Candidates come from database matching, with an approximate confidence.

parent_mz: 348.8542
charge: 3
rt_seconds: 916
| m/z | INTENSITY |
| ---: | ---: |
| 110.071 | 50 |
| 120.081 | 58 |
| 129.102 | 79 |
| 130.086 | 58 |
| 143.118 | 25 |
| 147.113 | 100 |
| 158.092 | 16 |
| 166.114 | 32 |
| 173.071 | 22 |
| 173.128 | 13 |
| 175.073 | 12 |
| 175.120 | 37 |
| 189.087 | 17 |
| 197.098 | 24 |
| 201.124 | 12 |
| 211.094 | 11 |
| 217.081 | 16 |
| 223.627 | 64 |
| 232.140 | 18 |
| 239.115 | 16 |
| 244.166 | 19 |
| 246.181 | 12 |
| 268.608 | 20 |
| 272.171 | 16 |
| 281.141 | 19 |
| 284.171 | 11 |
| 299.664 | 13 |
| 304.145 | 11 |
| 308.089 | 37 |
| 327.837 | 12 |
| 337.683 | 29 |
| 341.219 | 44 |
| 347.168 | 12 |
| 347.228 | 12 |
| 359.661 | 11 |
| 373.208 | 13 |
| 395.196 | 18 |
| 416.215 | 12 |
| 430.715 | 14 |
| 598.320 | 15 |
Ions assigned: 147.113: y1; 284.171: y2; 416.215: b4; 129.102: y1-H2O; 130.086: y1-NH3; 110.071: imm. H; 120.081: imm. F
Peptide call: KSEAPFTHK (90%)
Modifications: none
Theoretical neutral mass: 1043.5400 Da
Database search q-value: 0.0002
Measured neutral mass: 1043.541 Da
Order not fixed by the main ion series: K1-A4, P5-T7

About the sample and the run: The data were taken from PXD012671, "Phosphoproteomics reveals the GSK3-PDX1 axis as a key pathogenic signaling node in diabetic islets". Organisms in this study: Homo sapiens and Mus musculus. Conditions of this sample: material: pancreatic islets. Cleaved with trypsin. Peptides were fragmented with HCD and the spectra were recorded on Q Exactive.